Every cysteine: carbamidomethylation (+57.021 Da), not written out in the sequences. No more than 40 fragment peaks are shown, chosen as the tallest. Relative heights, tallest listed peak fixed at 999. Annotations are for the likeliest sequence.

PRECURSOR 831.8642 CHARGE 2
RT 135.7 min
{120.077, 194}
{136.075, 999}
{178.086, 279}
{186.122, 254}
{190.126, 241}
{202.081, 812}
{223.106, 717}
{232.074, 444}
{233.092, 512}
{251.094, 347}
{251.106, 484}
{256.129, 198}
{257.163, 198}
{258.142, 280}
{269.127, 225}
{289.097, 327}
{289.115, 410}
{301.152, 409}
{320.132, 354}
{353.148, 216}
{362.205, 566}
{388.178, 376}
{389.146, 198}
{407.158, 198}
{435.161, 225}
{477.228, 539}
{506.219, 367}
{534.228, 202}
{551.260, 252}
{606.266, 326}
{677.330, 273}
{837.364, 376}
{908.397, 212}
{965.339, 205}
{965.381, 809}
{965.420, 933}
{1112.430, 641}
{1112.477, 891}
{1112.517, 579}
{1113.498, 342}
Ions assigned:
y3 +SQK 362.205
y4 +D 477.228
y5 +E 606.266
y6 +A 677.330
y7 +C 837.364
y8 +A 908.397
y9 +G 965.381
y10 +F 1112.477
b2 +YS 251.106
b5 +SNV 551.260
y2-H2O 257.163
y2-NH3 258.142
b2-H2O 233.092
b3-H2O 320.132
b4-NH3 435.161
b5-NH3 534.228
a2 223.106
SN internal 202.081
AC internal 232.074
GAC internal 289.097
SSN internal 289.115
SNV internal 301.152
immonium Y 136.075
y10 13C 1113.498
Plausible peptides:
1. YSSNVFGACAEDSQK (confident, 99%)
Elemental formula: C69H103N19O27S | Intensity explained: 67% | Bonds covered: 9 of 14 | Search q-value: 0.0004 | Observed mass: 1661.714 Da

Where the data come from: Source organism: Xenopus laevis. Proteolysis was carried out with trypsin.